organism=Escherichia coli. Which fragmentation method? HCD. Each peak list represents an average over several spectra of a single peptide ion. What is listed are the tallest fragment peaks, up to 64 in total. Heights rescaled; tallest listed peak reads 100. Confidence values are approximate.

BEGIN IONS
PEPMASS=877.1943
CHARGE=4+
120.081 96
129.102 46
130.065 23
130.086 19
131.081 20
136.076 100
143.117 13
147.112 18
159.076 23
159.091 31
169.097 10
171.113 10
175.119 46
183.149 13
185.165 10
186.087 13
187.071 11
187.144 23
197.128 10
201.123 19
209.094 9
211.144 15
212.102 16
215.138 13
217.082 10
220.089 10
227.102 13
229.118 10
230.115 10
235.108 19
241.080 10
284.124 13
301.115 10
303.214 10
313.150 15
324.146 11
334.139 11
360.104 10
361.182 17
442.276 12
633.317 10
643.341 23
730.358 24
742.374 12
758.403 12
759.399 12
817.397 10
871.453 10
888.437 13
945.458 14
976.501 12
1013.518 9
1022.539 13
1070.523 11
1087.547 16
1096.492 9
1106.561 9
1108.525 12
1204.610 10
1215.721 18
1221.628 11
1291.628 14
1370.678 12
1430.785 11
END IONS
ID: SAATLWHPEAHFDWVRPGIILYGASPSGQWR
Estimated confidence: 90%
Mods: none
Formula: C164H233N45O42
Calculated monoisotopic mass: 3504.7480 Da
Explained intensity: 51%
Backbone bonds with an ion: 10 of 30
Protein: Alanine racemase, catabolic (dadX, P29012)
Location: 192-222
Order taken from the database: S1-A2, T4-I20, S27-W30
Annotated peaks:
120.081 → immonium F
131.081 → a2
136.076 → immonium Y
143.117 → int(GI-28)
159.076 → b2
159.091 → immonium W
171.113 → int(GI)
175.119 → y1
186.087 → int(GQ)
187.144 → int(TL-28)
197.128 → int(TL-18)
209.094 → int(PE-18)
212.102 → b3-18
215.138 → int(TL)
227.102 → int(PE)
230.115 → b3
313.150 → b4-18
324.146 → int(WH)
633.317 → y5
730.358 → y6
817.397 → y7
888.437 → y8
945.458 → y9
1108.525 → y10
1221.628 → y11